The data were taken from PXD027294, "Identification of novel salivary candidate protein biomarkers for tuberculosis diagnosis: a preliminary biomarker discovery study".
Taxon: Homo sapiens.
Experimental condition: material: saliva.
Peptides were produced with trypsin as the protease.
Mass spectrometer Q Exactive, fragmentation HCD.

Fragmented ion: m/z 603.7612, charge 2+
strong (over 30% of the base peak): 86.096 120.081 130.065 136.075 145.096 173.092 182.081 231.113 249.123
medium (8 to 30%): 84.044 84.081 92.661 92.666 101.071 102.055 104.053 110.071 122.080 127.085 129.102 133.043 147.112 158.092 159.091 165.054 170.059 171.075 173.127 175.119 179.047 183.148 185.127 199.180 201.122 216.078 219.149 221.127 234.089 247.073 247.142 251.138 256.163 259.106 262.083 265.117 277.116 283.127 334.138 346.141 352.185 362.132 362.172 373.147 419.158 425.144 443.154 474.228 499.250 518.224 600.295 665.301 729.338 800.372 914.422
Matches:
* TAMDVFVC(cam)TY (very strong)
Mods: carbamidomethylation on C8
Chemical formula: C53H79N11O17S2
Calculated mass: 1205.5097 Da
Precursor mass error: -1.5 ppm
Matched intensity: 35%
Protein match: Vitamin D-binding protein (GC, P02774)
Measured neutral mass: 1205.508 Da
Peak annotations: [(182.081, "y1+"), (283.127, "y2+"), (443.154, "y3+"), (173.092, "b2+"), (419.158, "b4+"), (518.224, "b5+"), (665.301, "b6+"), (265.117, "y2-H2O+"), (425.144, "y3-H2O+"), (145.096, "a2+"), (346.141, "int(MDV)"), (362.172, "int(DVF)"), (104.053, "M immonium"), (120.081, "F immonium"), (133.043, "C(cam) immonium"), (136.075, "Y immonium")]